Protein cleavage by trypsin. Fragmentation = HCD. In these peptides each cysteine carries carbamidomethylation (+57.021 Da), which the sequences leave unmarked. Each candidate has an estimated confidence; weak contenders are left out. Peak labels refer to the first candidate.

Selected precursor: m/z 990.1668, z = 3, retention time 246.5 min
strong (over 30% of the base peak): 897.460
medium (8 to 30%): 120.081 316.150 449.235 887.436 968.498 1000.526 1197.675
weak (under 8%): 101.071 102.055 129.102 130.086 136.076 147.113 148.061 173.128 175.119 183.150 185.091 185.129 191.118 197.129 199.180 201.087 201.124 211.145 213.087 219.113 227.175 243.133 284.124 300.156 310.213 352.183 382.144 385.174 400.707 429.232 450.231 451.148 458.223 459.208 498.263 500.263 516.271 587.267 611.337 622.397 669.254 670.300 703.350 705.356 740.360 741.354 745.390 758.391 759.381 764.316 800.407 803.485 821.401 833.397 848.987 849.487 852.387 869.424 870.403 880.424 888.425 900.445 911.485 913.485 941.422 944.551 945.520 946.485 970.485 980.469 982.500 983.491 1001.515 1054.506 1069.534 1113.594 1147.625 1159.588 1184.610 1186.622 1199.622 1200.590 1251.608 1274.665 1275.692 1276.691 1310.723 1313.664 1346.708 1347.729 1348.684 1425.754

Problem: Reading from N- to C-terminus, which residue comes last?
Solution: Arginine, symbol R.

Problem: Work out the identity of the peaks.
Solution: 175.119 (y1 +R), 703.350 (y6), 352.183 (y6^2), 800.407 (y7 +P), 400.707 (y7^2), 897.460 (y8 +P), 449.235 (y8^2), 968.498 (y9 +A), 1069.534 (y10 +T), 316.150 (b3 +SDI), 429.232 (b4 +L), 516.271 (b5 +S), 758.391 (b7 +LE), 887.436 (b8 +E), 1000.526 (b9 +I), 1113.594 (b10 +L), 1313.664 (b12 +AE), 880.424 (y8-NH3), 1251.608 (y12-H2O), 740.360 (y14-H2O^2), 498.263 (b5-H2O), 611.337 (b6-H2O), 869.424 (b8-H2O), 982.500 (b9-H2O), 173.128 (int LS-CO), 183.150 (int PL-CO), 185.129 (int LA), 199.180 (int IL-CO), 201.087 (int AE), 201.124 (int LS), 211.145 (int PL), 227.175 (int IL), 243.133 (int LE), 300.156 (int DLA), 459.208 (int SLEE), 102.055 (imm E)

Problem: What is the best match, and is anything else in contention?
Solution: SDILSLEEILAEGTDLAETAPPPLCASR
Probability: 99%
Lower-ranked matches: -

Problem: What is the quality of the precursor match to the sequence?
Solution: By calculation the m/z is 990.1655, which means an error of +1.3 ppm.

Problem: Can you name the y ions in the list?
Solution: y1, y6, y7, y8, y9 and y10.

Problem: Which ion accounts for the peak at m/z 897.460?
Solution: Ion y8 is the peak at m/z 897.460: the last 8 residues (PPPLCASR), charge 1+.